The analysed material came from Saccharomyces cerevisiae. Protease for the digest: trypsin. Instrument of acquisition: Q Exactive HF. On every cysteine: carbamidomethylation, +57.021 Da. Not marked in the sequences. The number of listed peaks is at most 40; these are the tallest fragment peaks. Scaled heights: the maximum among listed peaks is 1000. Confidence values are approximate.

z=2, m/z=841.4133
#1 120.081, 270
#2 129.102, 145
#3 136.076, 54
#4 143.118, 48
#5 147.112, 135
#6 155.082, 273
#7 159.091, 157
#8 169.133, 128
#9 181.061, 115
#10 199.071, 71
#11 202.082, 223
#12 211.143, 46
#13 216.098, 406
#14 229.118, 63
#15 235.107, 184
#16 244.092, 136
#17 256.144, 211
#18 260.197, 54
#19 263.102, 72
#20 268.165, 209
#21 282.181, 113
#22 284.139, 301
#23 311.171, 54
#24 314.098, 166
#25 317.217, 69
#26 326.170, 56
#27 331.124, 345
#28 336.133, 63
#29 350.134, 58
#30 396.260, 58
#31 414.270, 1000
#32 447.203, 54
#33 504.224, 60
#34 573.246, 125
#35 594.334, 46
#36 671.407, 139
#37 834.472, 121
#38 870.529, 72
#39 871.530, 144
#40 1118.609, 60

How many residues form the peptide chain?
It contains 15 residues.

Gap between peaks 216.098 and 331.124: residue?
Observed 115.026, residue mass 115.027, matched to aspartate (D).

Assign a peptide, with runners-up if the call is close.
SQDFSPWYGSIPGLK
Match confidence: 0.99

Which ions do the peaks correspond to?
120.081 = F immonium, 129.102 = y1-H2O, 136.076 = Y immonium, 147.112 = y1, 155.082 = int(PG), 159.091 = W immonium, 199.071 = b2-NH3, 211.143 = int(IP), 216.098 = b2, 235.107 = int(FS), 244.092 = int(QD), 256.144 = int(PW-CO), 260.197 = y2, 263.102 = int(DF), 268.165 = int(IPG), 284.139 = int(PW), 314.098 = b3-NH3, 317.217 = y3, 331.124 = b3, 350.134 = int(DFS), 396.260 = y4-H2O, 414.270 = y4, 447.203 = int(PWY), 504.224 = int(PWYG), 671.407 = y7, 834.472 = y8